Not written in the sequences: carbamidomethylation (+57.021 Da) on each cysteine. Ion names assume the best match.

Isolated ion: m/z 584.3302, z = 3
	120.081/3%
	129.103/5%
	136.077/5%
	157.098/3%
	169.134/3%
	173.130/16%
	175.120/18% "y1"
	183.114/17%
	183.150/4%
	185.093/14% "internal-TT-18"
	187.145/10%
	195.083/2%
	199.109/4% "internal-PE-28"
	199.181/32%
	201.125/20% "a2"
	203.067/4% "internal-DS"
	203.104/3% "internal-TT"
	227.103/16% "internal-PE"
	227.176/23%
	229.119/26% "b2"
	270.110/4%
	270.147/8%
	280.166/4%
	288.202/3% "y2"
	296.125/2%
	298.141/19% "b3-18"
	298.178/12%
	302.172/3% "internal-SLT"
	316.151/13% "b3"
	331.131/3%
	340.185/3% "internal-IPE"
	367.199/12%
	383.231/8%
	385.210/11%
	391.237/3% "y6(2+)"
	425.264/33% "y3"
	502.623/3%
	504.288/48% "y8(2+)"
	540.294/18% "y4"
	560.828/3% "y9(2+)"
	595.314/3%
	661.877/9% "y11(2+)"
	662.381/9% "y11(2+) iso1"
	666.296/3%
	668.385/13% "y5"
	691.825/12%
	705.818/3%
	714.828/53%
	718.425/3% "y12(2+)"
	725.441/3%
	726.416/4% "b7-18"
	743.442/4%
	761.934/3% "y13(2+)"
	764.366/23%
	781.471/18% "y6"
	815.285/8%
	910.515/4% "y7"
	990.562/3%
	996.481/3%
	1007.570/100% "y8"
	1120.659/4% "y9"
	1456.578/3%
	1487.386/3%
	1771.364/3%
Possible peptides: {"LDSLTTIPELKDHLR": "firm, 99%"}
Modified residues: none | Chemical formula: C77H131N21O25 | Theoretical neutral mass: 1749.9625 Da | Precursor mass error: +3.6 ppm | Bonds covered: 12 of 14 | Species: Homo sapiens | Neutral mass: 1749.969 Da | Residues whose order the peaks leave open: L1-D2

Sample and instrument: Sample organism: Homo sapiens. These are HCD spectra.